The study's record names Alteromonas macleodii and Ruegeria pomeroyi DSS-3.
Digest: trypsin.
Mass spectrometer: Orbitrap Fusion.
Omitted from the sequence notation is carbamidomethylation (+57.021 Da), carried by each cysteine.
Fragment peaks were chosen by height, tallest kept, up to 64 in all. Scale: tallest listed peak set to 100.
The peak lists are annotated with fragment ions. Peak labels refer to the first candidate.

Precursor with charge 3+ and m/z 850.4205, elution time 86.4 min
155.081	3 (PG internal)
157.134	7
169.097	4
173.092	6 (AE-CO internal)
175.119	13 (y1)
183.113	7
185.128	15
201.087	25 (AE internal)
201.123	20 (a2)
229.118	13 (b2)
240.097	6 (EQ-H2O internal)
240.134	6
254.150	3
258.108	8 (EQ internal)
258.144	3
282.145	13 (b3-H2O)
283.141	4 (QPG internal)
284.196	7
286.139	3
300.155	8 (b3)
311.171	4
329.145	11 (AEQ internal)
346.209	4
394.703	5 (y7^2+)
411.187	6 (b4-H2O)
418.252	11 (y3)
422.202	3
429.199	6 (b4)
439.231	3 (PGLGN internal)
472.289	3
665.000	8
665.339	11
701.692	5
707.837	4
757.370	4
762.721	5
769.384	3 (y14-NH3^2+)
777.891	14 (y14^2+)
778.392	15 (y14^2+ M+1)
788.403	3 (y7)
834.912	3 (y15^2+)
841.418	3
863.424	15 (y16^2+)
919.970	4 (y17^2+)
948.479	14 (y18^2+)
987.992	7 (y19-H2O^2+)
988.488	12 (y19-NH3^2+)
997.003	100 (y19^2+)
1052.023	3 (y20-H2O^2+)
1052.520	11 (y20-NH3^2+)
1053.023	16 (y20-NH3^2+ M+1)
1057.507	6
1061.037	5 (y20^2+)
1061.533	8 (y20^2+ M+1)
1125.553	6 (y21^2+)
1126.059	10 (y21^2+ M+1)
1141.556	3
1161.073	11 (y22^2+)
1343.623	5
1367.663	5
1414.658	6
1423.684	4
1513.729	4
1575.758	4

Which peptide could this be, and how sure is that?
EVAEQPGLGNPGQAWLNPGTDSRR
ID confidence: almost certain
Not ruled out: none found

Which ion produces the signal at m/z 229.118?
At m/z 229.118: b2, corresponding to the first 2 residues (EV), charge 1+.

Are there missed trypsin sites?
Cleavage did not occur after R23; the total is 1.

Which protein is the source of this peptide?
Glycosyl transferase family 2 (SPO1016, Q5LUN7, Ruegeria pomeroyi), residues 246 to 269.

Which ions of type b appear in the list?
b2, b3 and b4.